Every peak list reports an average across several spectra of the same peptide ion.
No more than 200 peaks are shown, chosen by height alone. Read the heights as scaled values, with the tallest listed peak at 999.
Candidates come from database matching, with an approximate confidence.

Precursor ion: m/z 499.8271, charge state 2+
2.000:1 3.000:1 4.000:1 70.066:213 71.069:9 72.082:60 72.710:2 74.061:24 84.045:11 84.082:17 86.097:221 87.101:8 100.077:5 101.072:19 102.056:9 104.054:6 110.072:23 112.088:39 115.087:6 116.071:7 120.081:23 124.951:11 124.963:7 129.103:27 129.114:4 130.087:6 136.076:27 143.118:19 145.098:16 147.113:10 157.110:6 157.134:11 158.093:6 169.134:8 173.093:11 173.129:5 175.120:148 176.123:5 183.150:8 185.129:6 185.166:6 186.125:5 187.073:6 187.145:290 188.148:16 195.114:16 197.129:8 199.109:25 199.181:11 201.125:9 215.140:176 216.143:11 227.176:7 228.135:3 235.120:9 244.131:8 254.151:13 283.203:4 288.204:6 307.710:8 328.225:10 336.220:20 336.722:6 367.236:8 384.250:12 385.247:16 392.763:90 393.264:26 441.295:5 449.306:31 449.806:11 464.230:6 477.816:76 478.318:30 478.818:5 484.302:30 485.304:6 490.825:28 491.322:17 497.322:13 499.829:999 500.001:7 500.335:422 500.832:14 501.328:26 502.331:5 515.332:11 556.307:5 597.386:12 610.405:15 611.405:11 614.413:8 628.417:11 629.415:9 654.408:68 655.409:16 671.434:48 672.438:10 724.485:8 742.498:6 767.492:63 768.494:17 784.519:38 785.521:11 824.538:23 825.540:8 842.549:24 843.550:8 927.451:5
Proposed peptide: TLLGLGLRR
Confidence: 0.99
Modified residues: none
Elemental formula: C44H83N15O11
Monoisotopic mass: 997.6396 Da
Share of listed intensity explained: 76%
Backbone bonds with an ion: 5 of 8
Source protein: Large ribosomal subunit protein uL30 (rpmD, P0AG51)
Protein positions: 23-31
Organism: Escherichia coli
Order not fixed by the main ion series: L5-R8
Explained peaks: a1 (74.061), L/I immonium (86.097), L/I immonium M+1 (87.101), R-NH3 immonium (112.088), R immonium (129.114), y1-H2O (157.110), y1-NH3 (158.093), y1 (175.120), y1 M+1 (176.123), a2 (187.145), a2 M+1 (188.148), b2-H2O (197.129), int. LL-CO (199.181), b2 (215.140), b2 M+1 (216.143), int. LL (227.176), int. GLG (228.135), y5²⁺ (307.710), b3 (328.225), y6²⁺ (336.220), y6²⁺ M+1 (336.722), b4-H2O (367.236), y7-NH3²⁺ (384.250), b4 (385.247), y7²⁺ (392.763), y7²⁺ M+1 (393.264), y8²⁺ (449.306), y8²⁺ M+1 (449.806), y4-NH3 (484.302), y4-NH3 M+1 (485.304), precursor-H2O²⁺ (490.825), precursor-H2O²⁺ M+1 (491.322), precursor²⁺ (499.829), precursor²⁺ M+1 (500.335), precursor²⁺ M+2 (500.832), y5-NH3 (597.386), y5 (614.413), y6-NH3 (654.408), y6-NH3 M+1 (655.409), y6 (671.434), y6 M+1 (672.438), y7-NH3 (767.492), y7-NH3 M+1 (768.494), y7 (784.519), y7 M+1 (785.521), b8 (824.538), b8 M+1 (825.540)

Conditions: Organism of origin: Escherichia coli. Fragmentation technique: HCD.